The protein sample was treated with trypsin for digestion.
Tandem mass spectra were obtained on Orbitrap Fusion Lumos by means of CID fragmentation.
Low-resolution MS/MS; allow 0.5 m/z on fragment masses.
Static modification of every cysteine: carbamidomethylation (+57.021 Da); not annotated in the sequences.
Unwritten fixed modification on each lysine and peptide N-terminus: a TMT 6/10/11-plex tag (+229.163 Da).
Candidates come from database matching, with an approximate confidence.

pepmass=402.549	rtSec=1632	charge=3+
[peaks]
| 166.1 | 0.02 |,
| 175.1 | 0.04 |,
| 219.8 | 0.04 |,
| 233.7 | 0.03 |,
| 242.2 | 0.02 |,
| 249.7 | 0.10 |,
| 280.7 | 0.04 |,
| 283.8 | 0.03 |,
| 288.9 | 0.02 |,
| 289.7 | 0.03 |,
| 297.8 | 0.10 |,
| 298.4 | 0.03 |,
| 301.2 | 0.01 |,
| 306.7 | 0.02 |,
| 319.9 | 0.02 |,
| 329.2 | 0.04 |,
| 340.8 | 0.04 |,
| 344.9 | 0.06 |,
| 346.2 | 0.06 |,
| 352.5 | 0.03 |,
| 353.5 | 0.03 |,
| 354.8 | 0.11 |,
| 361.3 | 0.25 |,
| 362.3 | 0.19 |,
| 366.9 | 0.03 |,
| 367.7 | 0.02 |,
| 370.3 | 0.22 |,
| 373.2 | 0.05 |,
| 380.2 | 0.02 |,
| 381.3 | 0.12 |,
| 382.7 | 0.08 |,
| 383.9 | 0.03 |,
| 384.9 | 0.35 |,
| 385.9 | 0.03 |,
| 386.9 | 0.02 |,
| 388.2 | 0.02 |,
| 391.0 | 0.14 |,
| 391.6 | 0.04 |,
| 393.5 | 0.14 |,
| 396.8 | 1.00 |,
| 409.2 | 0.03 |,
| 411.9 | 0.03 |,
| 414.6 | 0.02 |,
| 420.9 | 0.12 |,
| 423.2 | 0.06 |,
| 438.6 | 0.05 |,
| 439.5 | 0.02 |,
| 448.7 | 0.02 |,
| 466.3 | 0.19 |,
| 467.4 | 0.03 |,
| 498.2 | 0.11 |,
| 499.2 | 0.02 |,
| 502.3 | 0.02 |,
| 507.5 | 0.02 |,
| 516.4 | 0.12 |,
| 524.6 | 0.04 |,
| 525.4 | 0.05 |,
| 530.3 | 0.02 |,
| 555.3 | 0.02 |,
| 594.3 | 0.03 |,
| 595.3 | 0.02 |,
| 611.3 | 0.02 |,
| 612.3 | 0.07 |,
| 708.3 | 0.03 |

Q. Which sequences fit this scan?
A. VHQNHGER
Reliability: 0.98

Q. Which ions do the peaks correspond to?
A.
- 175.1: y(1)
- 361.3: y(3)
- 498.2: y(4)
- 249.7: y(4)^2
- 612.3: y(5)
- 306.7: y(5)^2
- 329.2: b(1)
- 466.3: b(2)
- 594.3: b(3)
- 708.3: b(4)
- 354.8: b(4)^2
- 423.2: b(5)^2
- 516.4: b(7)^2
- 297.8: b(3)^2 or y(5)-H2O^2
- 396.8: prec-H2O^3
- 467.4: b(2) M+1
- 499.2: y(4) M+1

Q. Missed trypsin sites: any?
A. Missed cleavages: none.